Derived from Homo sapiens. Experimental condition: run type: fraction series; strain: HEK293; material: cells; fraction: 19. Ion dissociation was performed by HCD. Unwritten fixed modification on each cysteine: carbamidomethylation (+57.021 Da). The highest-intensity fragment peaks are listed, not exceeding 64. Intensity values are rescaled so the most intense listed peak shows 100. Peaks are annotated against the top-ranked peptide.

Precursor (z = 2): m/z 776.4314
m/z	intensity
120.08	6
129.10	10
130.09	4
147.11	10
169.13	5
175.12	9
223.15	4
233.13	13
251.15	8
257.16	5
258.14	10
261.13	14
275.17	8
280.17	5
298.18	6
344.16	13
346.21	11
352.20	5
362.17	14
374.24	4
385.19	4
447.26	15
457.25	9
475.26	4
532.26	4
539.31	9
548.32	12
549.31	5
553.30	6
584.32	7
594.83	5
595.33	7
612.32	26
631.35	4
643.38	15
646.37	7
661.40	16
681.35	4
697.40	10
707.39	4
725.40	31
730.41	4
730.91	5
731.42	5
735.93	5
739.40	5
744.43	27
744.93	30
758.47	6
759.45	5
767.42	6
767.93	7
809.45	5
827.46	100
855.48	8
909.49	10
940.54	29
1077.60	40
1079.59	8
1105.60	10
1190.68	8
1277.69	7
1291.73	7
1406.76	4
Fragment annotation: y1-H2O+ (129.10); y1-NH3+ (130.09); y1+ (147.11); internal IH-CO (223.15); a2+ (233.13); internal IH (251.15); y2-H2O+ (257.16); y2-NH3+ (258.14); b2+ (261.13); y2+ (275.17); b3-CH4SO+ (298.18); b3-H2O+ (344.16); y3+ (346.21); internal TIH (352.20); b3+ (362.17); y4+ (447.26); b4-H2O+ (457.25); b4+ (475.26); y10++ (539.31); b5-CH4SO+ (548.32); b10++ (553.30); a5+ (584.32); b11-H2O++ (594.83); b11-H2O++ iso1 (595.33); b5+ (612.32); y6+ (643.38); y12++ (646.37); b6-CH4SO+ (661.40); a6+ (697.40); b6-H2O+ (707.39); b6+ (725.40); y7+ (730.41); precursor-CH4SO++ (744.43); precursor-CH4SO++ iso1 (744.93); precursor-H2O++ (767.42); precursor-H2O++ iso1 (767.93); y8-H2O+ (809.45); y8+ (827.46); b8+ (909.49); y9+ (940.54); y10+ (1077.60); b10+ (1105.60); y11+ (1190.68); b12+ (1277.69); y12+ (1291.73)
Putative peptide: M[+15.9949]ITIHLPSPVTAQK (0.99)
Monoisotopic mass: 1550.8490 Da
Mass error: -0.5 ppm
Protein: Elongation factor 2 (EEF2, P13639)
Protein's organism: Homo sapiens
Measured neutral mass: 1550.848 Da